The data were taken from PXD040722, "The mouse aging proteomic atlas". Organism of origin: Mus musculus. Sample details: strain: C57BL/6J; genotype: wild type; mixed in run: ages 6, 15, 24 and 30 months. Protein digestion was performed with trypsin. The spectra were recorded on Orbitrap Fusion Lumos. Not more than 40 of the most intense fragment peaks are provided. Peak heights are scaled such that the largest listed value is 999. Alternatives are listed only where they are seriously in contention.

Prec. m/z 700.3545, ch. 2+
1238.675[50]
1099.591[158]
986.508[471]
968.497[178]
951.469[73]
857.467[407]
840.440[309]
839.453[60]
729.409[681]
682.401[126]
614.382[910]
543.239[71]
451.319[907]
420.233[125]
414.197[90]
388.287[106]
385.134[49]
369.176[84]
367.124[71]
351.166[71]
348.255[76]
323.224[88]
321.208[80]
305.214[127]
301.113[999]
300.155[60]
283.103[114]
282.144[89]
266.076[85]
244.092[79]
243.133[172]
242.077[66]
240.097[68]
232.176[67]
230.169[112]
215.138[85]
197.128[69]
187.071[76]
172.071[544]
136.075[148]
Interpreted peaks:
y1: 451.32
y2: 614.38
y3: 729.41
y4: 857.47
y5: 986.51
y6: 1099.59
b2: 172.07
b3: 301.11
b4: 414.20
b5: 543.24
y4-18: 839.45
y4-17: 840.44
y4-18(2+): 420.23
y5-18: 968.50
b3-18: 283.10
int(GE): 187.07
int(EL-28): 215.14
int(EL): 243.13
int(QD): 244.09
int(GEL-18): 282.14
int(GEL): 300.16
imm Y: 136.08
cleaved tag: 305.21
Assignment: NGELEQDYK[+304.2071]
Confidence: 99%
Formula: C54[13C]7H95N13[15N]2O22 | Precursor error: -0.5 ppm | Share of listed intensity explained: 84% | Bonds covered: 7 of 8 | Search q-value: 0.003 | Residues the ladder does not order: N1-G2